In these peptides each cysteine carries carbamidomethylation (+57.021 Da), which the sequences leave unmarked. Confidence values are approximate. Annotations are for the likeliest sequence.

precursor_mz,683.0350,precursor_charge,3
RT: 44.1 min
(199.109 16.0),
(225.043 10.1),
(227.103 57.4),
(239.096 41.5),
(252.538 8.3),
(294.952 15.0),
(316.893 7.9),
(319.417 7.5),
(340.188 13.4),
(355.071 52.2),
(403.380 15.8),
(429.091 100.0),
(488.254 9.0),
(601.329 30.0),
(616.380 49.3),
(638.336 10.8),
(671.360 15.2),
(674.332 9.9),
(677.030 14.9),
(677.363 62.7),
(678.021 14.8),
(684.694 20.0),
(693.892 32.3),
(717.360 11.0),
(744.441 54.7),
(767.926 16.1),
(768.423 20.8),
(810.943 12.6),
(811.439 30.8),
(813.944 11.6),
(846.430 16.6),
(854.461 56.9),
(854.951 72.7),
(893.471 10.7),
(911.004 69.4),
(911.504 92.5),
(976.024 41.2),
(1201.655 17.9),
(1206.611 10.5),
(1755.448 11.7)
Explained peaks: y6 = 616.38, y7 +Q = 744.44, y12 = 1201.66, y12^2+ = 601.33, y14^2+ +GK = 693.89, y16^2+ +SF = 810.94, y17^2+ +S = 854.46, y18^2+ +L = 911.00, b2 +PE = 227.10, b3 +L = 340.19, b8 = 846.43, a2 = 199.11, parent-18^3+ = 677.03, parent-17^3+ = 677.36, y18^2+ isotope = 911.50
Candidate: PELSSFGKPSSSVQGTGLIR (confidence 90%)
Modifications: none
Formula: C89H147N25O30
Theoretical neutral mass: 2046.0746 Da
Bonds covered: 7 of 19
From protein: Rho GTPase-activating protein 12 (ARHGAP12, Q8IWW6)
Residues: 111-130
Organism: Homo sapiens
Measured neutral mass: 2046.083 Da

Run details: The sample under study is from Homo sapiens. The technique used to fragment the peptides was HCD.